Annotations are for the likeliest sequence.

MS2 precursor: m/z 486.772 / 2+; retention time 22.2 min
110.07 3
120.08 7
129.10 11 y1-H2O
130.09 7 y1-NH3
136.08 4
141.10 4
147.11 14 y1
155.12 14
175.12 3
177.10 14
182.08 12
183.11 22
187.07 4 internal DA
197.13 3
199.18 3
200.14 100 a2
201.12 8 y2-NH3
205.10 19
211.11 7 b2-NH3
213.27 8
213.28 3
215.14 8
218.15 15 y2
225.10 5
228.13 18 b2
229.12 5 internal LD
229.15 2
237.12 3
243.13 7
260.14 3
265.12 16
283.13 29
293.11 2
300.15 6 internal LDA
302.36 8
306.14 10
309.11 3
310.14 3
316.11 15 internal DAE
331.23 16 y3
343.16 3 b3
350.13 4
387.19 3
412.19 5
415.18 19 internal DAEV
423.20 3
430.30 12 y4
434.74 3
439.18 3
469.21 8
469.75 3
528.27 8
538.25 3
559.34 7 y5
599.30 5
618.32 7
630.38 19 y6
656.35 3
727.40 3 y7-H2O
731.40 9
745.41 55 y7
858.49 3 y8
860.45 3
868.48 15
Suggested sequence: NLDAEVLAK (99%)
Intensity explained: 53% | Backbone bonds with an ion: 8 of 8 | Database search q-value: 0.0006

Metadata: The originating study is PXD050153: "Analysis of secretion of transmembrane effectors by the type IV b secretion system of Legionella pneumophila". Origin (species): Legionella pneumophila. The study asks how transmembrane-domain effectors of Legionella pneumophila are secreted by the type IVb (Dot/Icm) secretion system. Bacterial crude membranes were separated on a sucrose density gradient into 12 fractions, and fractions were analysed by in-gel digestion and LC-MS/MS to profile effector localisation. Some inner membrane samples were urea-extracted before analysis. The peptides result from digestion with trypsin. Fragmentation: HCD; instrument: Q Exactive.